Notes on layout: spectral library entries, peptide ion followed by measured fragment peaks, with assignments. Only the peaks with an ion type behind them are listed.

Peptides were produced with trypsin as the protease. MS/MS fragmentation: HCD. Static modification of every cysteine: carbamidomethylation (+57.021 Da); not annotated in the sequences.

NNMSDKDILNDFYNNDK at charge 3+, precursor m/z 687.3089
[200.139, 0.37] [int(LN-CO)] [212.067, 0.47] [b2-NH3] [228.136, 0.51] [int(LN)]
[229.093, 0.88] [b2] [230.075, 0.44] [int(ND)] [244.130, 0.21] [y2-H2O]
[262.140, 0.31] [y2] [343.160, 0.85] [int(LND)] [376.182, 0.36] [y3]
[473.201, 0.20] [y4-NH3] [490.229, 0.53] [y4] [653.291, 1.00] [y5]
[788.290, 0.30] [b7-NH3] [800.362, 0.60] [y6] [805.315, 0.45] [b7]
[901.378, 0.36] [b8-NH3] [915.372, 0.47] [y7] [916.424, 0.42] [y15++]
[918.398, 0.44] [b8] [1012.414, 0.23] [y8-NH3] [1029.417, 0.56] [y8]
[1030.450, 0.24] [prec++] [1142.509, 0.28] [y9]
Assignment confidence: 0.99

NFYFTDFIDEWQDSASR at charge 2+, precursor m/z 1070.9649
[159.092, 0.32] [W immonium] [175.120, 0.29] [y1] [234.124, 0.73] [a2]
[262.119, 0.78] [b2] [262.153, 0.29] [y2] [420.223, 0.40] [y4]
[425.182, 1.00] [b3] [663.312, 0.33] [y6] [849.386, 0.41] [y7]
[978.428, 0.38] [y8] [1093.462, 0.96] [y9] [1206.547, 0.53] [y10]
[1353.610, 0.50] [y11] [1468.641, 0.49] [y12] [1569.676, 0.79] [y13]
[1716.774, 0.59] [y14] [1879.805, 0.26] [b15]
Assignment confidence: 0.99

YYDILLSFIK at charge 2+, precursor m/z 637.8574
[136.076, 1.00] [Y immonium] [147.114, 0.08] [y1] [199.182, 0.13] [int(IL-CO)]
[201.125, 0.08] [int(LS)] [227.176, 0.20] [int(IL)] [229.118, 0.06] [int(DI)]
[299.139, 0.39] [a2] [327.131, 0.06] [b2] [342.201, 0.05] [int(DIL)]
[407.267, 0.07] [y3] [442.164, 0.16] [b3] [494.303, 0.07] [y4]
[607.382, 0.12] [y5] [720.469, 0.07] [y6] [833.564, 0.05] [y7]
[850.428, 0.07] [b7-H2O] [948.579, 0.21] [y8]
Assignment confidence: 0.99

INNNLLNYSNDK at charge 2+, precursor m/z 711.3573
[200.139, 0.19] [a2] [228.135, 0.53] [b2] [342.180, 0.21] [b3]
[376.187, 0.20] [y3] [439.193, 0.25] [b4-NH3] [456.221, 0.25] [b4]
[463.218, 0.50] [y4] [626.273, 0.42] [y5] [740.325, 0.80] [y6]
[853.406, 1.00] [y7] [966.494, 0.41] [y8] [1080.530, 0.27] [y9]
[1194.580, 0.29] [y10]
Assignment confidence: 0.99

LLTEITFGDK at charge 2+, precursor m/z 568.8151
[120.081, 0.69] [F immonium] [129.102, 0.47] [y1-H2O] [130.087, 0.28] [y1-NH3]
[147.113, 0.37] [y1] [187.145, 0.23] [int(LT-CO)] [199.181, 1.00] [a2]
[203.102, 0.16] [int(TE-CO)] [213.089, 0.11] [int(TE-H2O)] [215.140, 0.18] [int(LT)]
[227.176, 0.40] [b2] [231.097, 0.19] [int(TE)] [262.142, 0.16] [y2]
[319.163, 0.17] [y3] [445.234, 0.11] [int(TEIT)] [466.231, 0.28] [y4]
[680.365, 0.38] [y6] [809.405, 0.23] [y7] [910.454, 1.00] [y8]
[1023.542, 0.21] [y9]
Assignment confidence: 0.99